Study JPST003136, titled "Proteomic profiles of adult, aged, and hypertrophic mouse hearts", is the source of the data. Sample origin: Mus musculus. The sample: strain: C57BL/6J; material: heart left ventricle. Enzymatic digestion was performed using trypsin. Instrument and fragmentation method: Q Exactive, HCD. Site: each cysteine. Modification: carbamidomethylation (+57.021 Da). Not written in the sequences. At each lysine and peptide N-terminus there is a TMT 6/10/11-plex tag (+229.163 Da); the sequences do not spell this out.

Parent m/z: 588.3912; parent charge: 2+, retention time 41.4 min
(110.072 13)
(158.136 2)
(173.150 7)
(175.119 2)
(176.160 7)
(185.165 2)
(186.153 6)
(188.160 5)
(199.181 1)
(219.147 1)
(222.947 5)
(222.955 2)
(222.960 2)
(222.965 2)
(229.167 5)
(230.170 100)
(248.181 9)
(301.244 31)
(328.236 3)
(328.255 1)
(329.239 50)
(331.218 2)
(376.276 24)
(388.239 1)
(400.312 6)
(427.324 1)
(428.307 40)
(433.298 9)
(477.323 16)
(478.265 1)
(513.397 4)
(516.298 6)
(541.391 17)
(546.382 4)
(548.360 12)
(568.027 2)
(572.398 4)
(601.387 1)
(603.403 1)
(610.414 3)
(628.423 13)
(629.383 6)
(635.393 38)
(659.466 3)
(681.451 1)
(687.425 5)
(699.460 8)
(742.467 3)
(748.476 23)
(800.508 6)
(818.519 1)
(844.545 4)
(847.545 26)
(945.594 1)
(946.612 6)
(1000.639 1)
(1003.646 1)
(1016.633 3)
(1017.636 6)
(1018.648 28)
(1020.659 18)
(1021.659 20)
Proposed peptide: VVISATK - confident, 99%
Modified residues: only the fixed ones | Formula: C48[13C]8H100N10[15N]2O14 | Monoisotopic mass: 1174.7691 Da | Precursor mass error: -1.1 ppm | Matched intensity: 66% | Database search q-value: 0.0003 | Protein: Titin (Ttn, A2ASS6) | Position in protein: 524-530 | Taxon: Mus musculus | Observed mass: 1174.768 Da
Fragment annotation: 230.170 (tag ion); 329.239 (b(1)); 428.307 (b(2)); 635.393 (y(4)); 301.244 (a(1)); 847.545 (y(6)); 376.276 (y(1)); 748.476 (y(5)); 541.391 (b(3)); 477.323 (y(2)); 628.423 (b(4)); 548.360 (y(3)); 699.460 (b(5)); 400.312 (a(2)); 800.508 (b(6)); 513.397 (a(3)); 610.414 (b(4)-H2O); 681.451 (b(5)-H2O)